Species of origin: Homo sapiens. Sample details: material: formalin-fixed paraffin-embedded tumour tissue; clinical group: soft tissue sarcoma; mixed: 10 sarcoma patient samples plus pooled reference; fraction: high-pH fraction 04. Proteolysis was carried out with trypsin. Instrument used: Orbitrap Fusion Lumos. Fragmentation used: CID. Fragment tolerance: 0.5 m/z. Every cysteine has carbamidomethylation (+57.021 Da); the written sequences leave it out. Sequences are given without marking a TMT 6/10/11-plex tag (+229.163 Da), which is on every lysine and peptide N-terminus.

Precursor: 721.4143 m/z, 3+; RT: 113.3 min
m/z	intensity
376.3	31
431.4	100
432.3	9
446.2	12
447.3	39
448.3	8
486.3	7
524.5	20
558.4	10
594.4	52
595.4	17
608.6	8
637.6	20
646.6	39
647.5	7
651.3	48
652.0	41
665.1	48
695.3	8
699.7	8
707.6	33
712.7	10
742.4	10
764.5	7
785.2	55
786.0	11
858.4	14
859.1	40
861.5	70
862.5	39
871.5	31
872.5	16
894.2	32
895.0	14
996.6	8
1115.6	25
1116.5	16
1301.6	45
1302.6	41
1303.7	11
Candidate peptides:
* AAGVN[Deamidated]VEPFWPGLFAK (90%)
Formula: C99[13C]8H158N20[15N]2O25
Precursor mass error: +10.8 ppm
Cleavages seen: 9 of 15
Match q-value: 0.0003
From protein: Large ribosomal subunit protein P1 (RPLP1, P05386)
Organism: Homo sapiens
Measured neutral mass: 2161.221 Da
Peak identities: y1 (376.3); y6++ (431.4); y2 (447.3); y2 iso1 (448.3); y7++ (524.5); b9++ (558.4); y3 (594.4); y3 iso1 (595.4); y9++ (646.6); b10++ (651.3); b11++ (699.7); y4 (707.6); b6 (742.4); y5 (764.5); b13++ (785.2); b14++ (858.4); y6 (861.5); y6 iso1 (862.5); b7 (871.5); b7 iso1 (872.5); b15++ (894.2); b9 (1115.6); b9 iso1 (1116.5); b10 (1301.6); b10 iso1 (1302.6)